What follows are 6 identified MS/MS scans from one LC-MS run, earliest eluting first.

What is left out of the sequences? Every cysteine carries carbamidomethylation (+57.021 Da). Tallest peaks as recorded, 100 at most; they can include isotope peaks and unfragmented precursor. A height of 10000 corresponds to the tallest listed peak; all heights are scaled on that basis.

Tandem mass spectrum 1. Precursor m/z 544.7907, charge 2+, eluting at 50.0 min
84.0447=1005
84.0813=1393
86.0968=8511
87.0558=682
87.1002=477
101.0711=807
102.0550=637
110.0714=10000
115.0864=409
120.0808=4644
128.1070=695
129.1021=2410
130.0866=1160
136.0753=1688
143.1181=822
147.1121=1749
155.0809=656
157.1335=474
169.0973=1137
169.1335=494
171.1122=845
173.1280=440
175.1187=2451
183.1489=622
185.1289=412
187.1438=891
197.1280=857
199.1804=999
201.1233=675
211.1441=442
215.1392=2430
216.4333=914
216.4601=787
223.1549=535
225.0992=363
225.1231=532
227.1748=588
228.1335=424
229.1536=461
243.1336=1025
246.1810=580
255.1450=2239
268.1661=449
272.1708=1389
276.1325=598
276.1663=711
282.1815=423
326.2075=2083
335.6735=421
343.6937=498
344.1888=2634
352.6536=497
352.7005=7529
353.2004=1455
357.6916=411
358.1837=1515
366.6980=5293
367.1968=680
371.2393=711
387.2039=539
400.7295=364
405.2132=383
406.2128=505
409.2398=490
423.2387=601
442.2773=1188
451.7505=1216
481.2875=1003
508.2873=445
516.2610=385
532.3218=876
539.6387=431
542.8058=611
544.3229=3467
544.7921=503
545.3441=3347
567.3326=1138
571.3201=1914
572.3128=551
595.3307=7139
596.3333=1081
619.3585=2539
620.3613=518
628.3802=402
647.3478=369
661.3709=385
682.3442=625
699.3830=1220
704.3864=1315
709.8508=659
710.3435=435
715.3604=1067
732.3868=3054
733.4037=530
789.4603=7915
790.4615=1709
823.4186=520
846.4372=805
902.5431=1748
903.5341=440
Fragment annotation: 84.0447 -> imm. E-H2O, 86.0968 -> imm. L/I, 87.1002 -> imm. L/I 13C, 101.0711 -> imm. Q, 102.0550 -> a1, 120.0808 -> imm. F, 175.1187 -> y1, 215.1392 -> a2, 225.1231 -> b2-H2O, 243.1336 -> b2, 268.1661 -> internal APV, 371.2393 -> y3, 442.2773 -> y4, 544.7921 -> precursor++, 571.3201 -> y5, 682.3442 -> y6-NH3, 699.3830 -> y6
Sequence: ELFQEAPVR [90%] or ELFQEAVPR [5%]
The order of two neighbouring residues is in doubt.
Calculated monoisotopic mass: 1087.5662 Da | Error: +0.6 ppm | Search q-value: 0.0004 | Protein: Butyrophilin-like protein 1 (Btnl1, Q7TST0) | Residues: 336-344 | Protein's organism: Mus musculus | Observed mass: 1087.567 Da
Probable second peptide in the scan: RLPNNHIGISFIPR/3 at m/z 545.32, with 272.1708 -> y2, 481.2875 -> b4, 532.3218 -> y4, 595.3307 -> b5, 619.3585 -> y5, 732.3868 -> b6, 789.4603 -> y7, 902.5431 -> y8

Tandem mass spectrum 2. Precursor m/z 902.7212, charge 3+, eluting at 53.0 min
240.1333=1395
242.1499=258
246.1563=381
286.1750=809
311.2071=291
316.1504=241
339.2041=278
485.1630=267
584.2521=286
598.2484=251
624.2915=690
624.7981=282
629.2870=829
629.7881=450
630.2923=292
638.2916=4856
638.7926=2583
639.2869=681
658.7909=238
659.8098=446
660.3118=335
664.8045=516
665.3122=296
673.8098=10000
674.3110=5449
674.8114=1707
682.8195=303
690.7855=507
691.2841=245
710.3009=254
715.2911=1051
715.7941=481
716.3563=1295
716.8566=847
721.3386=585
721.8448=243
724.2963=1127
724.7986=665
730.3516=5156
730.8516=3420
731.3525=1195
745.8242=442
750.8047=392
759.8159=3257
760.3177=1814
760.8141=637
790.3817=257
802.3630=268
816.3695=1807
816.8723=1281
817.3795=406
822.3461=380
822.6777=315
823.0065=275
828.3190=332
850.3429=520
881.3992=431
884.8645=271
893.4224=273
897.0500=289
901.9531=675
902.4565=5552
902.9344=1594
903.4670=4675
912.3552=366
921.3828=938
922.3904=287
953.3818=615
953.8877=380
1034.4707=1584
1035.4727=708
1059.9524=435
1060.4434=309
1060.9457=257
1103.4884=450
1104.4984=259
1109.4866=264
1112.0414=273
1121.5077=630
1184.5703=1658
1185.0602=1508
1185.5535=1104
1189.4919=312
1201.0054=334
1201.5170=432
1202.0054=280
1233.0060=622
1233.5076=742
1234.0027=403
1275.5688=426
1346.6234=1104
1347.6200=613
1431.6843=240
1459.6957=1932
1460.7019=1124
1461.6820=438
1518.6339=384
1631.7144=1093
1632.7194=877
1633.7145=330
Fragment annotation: 242.1499 -> b3, 246.1563 -> y2, 658.7909 -> y11-CH4SO++, 690.7855 -> y11++, 691.2841 -> y11++ 13C, 822.3461 -> y20+++, 822.6777 -> y20+++ 13C, 823.0065 -> y20+++ 13C2, 828.3190 -> y13++, 884.8645 -> y14++, 897.0500 -> precursor-NH3+++, 912.3552 -> y7, 921.3828 -> y15-CH4SO++, 953.3818 -> y15++, 953.8877 -> y15++ 13C, 1059.9524 -> y17++, 1109.4866 -> y18++, 1189.4919 -> y19++, 1201.0054 -> y20-CH4SO++, 1201.5170 -> y20-CH4SO++ 13C, 1233.0060 -> y20++, 1233.5076 -> y20++ 13C, 1234.0027 -> y20++ 13C2
Sequence: GAISCVNVHICDSPFHCTM[Oxidation]EEAR [90%]
Calculated monoisotopic mass: 2705.1455 Da | Error: -1.4 ppm | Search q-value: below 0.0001 | Protein: Inorganic pyrophosphatase 2, mitochondrial (Ppa2, Q91VM9) | Residues: 281-303 | Protein's organism: Mus musculus | Observed mass: 2705.142 Da

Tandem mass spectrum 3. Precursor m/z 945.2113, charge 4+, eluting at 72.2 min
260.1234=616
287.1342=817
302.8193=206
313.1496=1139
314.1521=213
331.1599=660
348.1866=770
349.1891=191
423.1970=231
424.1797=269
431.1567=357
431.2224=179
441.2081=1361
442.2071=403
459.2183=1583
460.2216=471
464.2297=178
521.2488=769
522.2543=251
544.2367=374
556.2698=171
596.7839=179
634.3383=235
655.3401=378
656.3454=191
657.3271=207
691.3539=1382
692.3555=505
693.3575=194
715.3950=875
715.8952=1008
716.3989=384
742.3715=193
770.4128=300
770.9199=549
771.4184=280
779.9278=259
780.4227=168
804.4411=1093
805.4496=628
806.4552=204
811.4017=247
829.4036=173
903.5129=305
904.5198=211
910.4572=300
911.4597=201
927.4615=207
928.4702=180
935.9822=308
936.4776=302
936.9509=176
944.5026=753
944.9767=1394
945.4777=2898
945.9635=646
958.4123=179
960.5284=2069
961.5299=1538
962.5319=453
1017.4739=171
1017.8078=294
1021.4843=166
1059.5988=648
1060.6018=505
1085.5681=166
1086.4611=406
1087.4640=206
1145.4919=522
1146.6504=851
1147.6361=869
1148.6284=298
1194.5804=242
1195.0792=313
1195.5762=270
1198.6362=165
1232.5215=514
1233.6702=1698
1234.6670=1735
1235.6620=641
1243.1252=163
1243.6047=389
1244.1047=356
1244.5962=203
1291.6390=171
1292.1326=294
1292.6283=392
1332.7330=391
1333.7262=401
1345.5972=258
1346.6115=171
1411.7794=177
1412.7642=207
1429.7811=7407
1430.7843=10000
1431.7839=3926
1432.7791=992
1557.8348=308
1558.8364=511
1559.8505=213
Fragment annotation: 958.4123 -> y9, 1021.4843 -> b10, 1086.4611 -> y11, 1087.4640 -> y11 13C
Sequence: ISSDLDGHPVPKQAFTDVATGSLGQGLGAACGMAYTGK [90%]
Calculated monoisotopic mass: 3776.8138 Da | Error: +0.6 ppm | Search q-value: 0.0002 | Protein: Transketolase (Tkt, P40142) | Residues: 103-140 | Protein's organism: Mus musculus | Observed mass: 3776.816 Da
Probable second peptide in the scan: TASAQPVSSVGVLGLGTMGR/2 at m/z 944.50, with 260.1234 -> b3, 331.1599 -> b4, 459.2183 -> b5, 464.2297 -> y4, 521.2488 -> y5, 556.2698 -> b6, 655.3401 -> b7, 691.3539 -> y7, 742.3715 -> b8, 804.4411 -> y8, 829.4036 -> b9, 928.4702 -> b10, 960.5284 -> y10, 1059.5988 -> y11, 1332.7330 -> y14, 1429.7811 -> y15, 1557.8348 -> y16

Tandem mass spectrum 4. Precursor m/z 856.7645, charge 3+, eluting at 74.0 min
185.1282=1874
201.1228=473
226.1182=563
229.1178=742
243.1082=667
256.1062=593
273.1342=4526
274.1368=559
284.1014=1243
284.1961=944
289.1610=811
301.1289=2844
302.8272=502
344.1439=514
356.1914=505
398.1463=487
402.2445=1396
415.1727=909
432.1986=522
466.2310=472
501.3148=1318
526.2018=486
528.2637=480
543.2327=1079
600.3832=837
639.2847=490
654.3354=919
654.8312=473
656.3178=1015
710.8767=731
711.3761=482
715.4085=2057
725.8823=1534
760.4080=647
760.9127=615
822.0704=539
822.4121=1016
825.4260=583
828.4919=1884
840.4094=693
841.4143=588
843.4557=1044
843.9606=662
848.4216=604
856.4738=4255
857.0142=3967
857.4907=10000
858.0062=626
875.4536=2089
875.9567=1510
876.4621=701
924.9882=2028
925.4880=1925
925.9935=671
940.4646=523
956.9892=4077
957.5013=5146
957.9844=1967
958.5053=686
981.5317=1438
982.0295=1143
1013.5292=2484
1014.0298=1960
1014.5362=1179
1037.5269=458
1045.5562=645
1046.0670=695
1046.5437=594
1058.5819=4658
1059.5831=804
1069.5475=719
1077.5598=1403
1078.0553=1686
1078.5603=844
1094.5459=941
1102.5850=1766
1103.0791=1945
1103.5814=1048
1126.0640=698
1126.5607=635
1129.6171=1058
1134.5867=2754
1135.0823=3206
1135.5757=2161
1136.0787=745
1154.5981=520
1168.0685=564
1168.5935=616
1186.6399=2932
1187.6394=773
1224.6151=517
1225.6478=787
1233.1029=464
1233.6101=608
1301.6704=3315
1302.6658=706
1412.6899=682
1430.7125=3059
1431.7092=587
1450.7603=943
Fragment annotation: 201.1228 -> y2-NH3, 273.1342 -> a2, 274.1368 -> a2 13C, 284.1014 -> b2-NH3, 301.1289 -> b2, 356.1914 -> internal NQL, 398.1463 -> b3-NH3, 415.1727 -> b3, 466.2310 -> y4, 526.2018 -> b4-NH3, 543.2327 -> b4, 639.2847 -> b5-NH3, 654.3354 -> y12++, 654.8312 -> y12++ 13C, 656.3178 -> b5, 710.8767 -> y13++, 711.3761 -> y13++ 13C, 760.4080 -> y14++, 760.9127 -> y14++ 13C, 843.4557 -> y16-CH4SO++, 843.9606 -> y16-CH4SO++ 13C, 875.4536 -> y16++, 875.9567 -> y16++ 13C, 876.4621 -> y16++ 13C2, 924.9882 -> y17-CH4SO++, 925.4880 -> y17-CH4SO++ 13C, 925.9935 -> y17-CH4SO++ 13C2, 956.9892 -> y17++, 981.5317 -> y18-CH4SO++, 982.0295 -> y18-CH4SO++ 13C, 1013.5292 -> y18++, 1014.0298 -> y18++ 13C, 1014.5362 -> y18++ 13C2, 1045.5562 -> y19-CH4SO++, 1046.0670 -> y19-CH4SO++ 13C, 1077.5598 -> y19++, 1078.0553 -> y19++ 13C, 1078.5603 -> y19++ 13C2, 1094.5459 -> y10, 1102.5850 -> y20-CH4SO++, 1103.0791 -> y20-CH4SO++ 13C, 1103.5814 -> y20-CH4SO++ 13C2, 1126.0640 -> y20-NH3++, 1126.5607 -> y20-NH3++ 13C, 1134.5867 -> y20++, 1135.0823 -> y20++ 13C, 1135.5757 -> y20++ 13C2, 1136.0787 -> y20++ 13C3
Sequence: NWNQLYTEVLGRPTTLSETM[Oxidation]AK [99%]
Calculated monoisotopic mass: 2567.2690 Da | Error: +1.0 ppm | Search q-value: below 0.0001 | Protein: UDP-glucuronosyltransferase (Ugt2b34, Q8K154) | Residues: 234-255 | Protein's organism: Mus musculus | Observed mass: 2567.272 Da
Probable second peptide in the scan: LAVEDGATEIDVVINR/2 at m/z 857.46, with 185.1282 -> b2, 284.1961 -> b3, 289.1610 -> y2, 402.2445 -> y3, 501.3148 -> y4, 528.2637 -> b5, 600.3832 -> y5, 715.4085 -> y6, 828.4919 -> y7, 1058.5819 -> y9, 1129.6171 -> y10, 1186.6399 -> y11, 1301.6704 -> y12, 1430.7125 -> y13

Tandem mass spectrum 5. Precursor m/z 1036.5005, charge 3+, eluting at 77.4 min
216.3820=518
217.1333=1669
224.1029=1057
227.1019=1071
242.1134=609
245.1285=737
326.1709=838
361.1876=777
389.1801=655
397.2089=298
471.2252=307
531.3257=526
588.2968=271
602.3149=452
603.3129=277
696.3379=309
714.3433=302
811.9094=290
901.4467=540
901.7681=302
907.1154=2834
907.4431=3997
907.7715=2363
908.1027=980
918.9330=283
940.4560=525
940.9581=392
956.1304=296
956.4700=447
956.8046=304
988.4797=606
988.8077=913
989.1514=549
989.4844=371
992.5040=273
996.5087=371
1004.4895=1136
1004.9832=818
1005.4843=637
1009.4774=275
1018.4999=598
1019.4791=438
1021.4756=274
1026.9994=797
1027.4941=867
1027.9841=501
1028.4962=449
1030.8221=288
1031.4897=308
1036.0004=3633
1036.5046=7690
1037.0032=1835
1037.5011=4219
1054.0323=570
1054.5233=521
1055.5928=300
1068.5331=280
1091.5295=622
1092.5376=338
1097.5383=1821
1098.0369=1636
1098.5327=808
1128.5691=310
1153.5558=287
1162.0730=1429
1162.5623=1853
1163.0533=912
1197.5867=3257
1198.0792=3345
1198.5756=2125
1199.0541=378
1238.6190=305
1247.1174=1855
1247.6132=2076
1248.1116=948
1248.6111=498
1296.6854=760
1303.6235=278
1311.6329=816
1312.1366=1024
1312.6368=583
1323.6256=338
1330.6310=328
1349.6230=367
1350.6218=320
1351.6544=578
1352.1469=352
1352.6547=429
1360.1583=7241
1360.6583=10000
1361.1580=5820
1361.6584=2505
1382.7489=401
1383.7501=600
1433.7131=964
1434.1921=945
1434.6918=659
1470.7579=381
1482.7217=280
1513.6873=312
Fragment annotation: 217.1333 -> internal PF-CO, 224.1029 -> b3-H2O, 227.1019 -> internal PE, 242.1134 -> b3, 245.1285 -> internal PF, 326.1709 -> internal PEV, 361.1876 -> a4, 389.1801 -> b4, 397.2089 -> internal PEVA, 471.2252 -> internal PFPE, 531.3257 -> y4, 696.3379 -> b7-H2O, 714.3433 -> b7, 811.9094 -> y13++, 940.4560 -> y15++, 940.9581 -> y15++ 13C, 956.1304 -> y24+++, 956.4700 -> y24+++ 13C, 956.8046 -> y24+++ 13C2, 988.4797 -> y25+++, 988.8077 -> y25+++ 13C, 1004.4895 -> y16++, 1004.9832 -> y16++ 13C, 1005.4843 -> y16++ 13C2, 1036.5046 -> precursor+++, 1054.0323 -> y17++, 1097.5383 -> y18++, 1098.0369 -> y18++ 13C, 1098.5327 -> y18++ 13C2, 1153.5558 -> y19-NH3++, 1162.0730 -> y19++, 1197.5867 -> y20++, 1198.0792 -> y20++ 13C, 1198.5756 -> y20++ 13C2, 1238.6190 -> y21-NH3++, 1247.1174 -> y21++, 1247.6132 -> y21++ 13C, 1248.1116 -> y21++ 13C2, 1248.6111 -> y21++ 13C3, 1311.6329 -> y22++, 1312.1366 -> y22++ 13C, 1312.6368 -> y22++ 13C2, 1351.6544 -> y23-NH3++, 1352.1469 -> y23-NH3++ 13C, 1352.6547 -> y23-NH3++ 13C2, 1360.1583 -> y23++, 1360.6583 -> y23++ 13C, 1361.1580 -> y23++ 13C2, 1361.6584 -> y23++ 13C3, 1433.7131 -> y24++
Sequence: GSPFPEVAESVQQELESYRAQEDEVKR [99%]
Calculated monoisotopic mass: 3106.4843 Da | Error: -1.5 ppm | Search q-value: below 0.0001 | Protein: Sec1 family domain-containing protein 1 (Scfd1, Q8BRF7) | Residues: 328-354 | Protein's organism: Mus musculus | Observed mass: 3106.480 Da

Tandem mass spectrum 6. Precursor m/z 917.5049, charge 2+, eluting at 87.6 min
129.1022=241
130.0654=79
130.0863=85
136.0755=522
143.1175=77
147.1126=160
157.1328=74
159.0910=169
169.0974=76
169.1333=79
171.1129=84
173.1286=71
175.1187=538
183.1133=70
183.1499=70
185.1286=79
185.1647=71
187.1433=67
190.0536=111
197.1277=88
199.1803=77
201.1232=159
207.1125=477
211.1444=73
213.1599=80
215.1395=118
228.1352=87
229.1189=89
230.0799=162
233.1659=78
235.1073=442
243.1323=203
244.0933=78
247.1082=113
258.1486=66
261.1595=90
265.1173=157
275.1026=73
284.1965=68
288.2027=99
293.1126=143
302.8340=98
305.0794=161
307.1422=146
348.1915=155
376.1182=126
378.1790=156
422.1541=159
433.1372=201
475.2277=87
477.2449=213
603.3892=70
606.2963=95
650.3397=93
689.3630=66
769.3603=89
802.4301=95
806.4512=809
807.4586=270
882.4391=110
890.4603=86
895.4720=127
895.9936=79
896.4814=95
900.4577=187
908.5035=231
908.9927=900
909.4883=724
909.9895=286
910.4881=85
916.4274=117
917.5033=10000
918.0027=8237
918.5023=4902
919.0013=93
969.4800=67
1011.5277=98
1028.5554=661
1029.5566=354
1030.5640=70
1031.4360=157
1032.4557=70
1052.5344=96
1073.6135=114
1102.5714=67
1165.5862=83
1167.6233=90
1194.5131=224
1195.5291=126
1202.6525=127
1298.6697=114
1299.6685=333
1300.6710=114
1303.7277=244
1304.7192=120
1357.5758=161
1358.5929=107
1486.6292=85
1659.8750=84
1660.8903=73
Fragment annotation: 175.1187 -> y1, 284.1965 -> internal LGL, 288.2027 -> y2, 806.4512 -> y7, 807.4586 -> y7 13C, 908.5035 -> precursor-H2O++, 908.9927 -> precursor-NH3++, 909.4883 -> precursor-NH3++ 13C, 909.9895 -> precursor-NH3++ 13C2, 910.4881 -> precursor-NH3++ 13C3, 917.5033 -> precursor++, 918.0027 -> precursor++ 13C, 918.5023 -> precursor++ 13C2, 919.0013 -> precursor++ 13C3, 1011.5277 -> b9-NH3, 1028.5554 -> b9, 1029.5566 -> b9 13C, 1030.5640 -> b9 13C2, 1052.5344 -> y9, 1165.5862 -> y10, 1659.8750 -> b15, 1660.8903 -> b15 13C
Sequence: RTQLGLLMDGFNSLLR [99%]
Calculated monoisotopic mass: 1832.9931 Da | Error: +1.2 ppm | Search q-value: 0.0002 | Protein: Phosphatidylinositol-3-phosphatase SAC1 (Sacm1l, Q9EP69) | Residues: 465-480 | Protein's organism: Mus musculus | Observed mass: 1832.995 Da
Probable second peptide in the scan: SFLEYYDFYEVACK/2 at m/z 917.41, with 147.1126 -> y1, 235.1073 -> b2, 307.1422 -> y2, 348.1915 -> b3, 378.1790 -> y3, 477.2449 -> y4, 1194.5131 -> y9, 1357.5758 -> y10

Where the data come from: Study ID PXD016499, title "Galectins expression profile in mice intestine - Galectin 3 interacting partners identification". organism=Mus musculus. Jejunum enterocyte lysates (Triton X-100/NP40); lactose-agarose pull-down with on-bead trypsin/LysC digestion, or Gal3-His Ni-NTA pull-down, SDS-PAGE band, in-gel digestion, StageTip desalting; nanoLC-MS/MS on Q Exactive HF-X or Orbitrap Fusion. Recorded for this sample: strain: C57BL/6; material: jejunum enterocytes. Digestion enzyme: trypsin. Spectra were acquired by HCD fragmentation.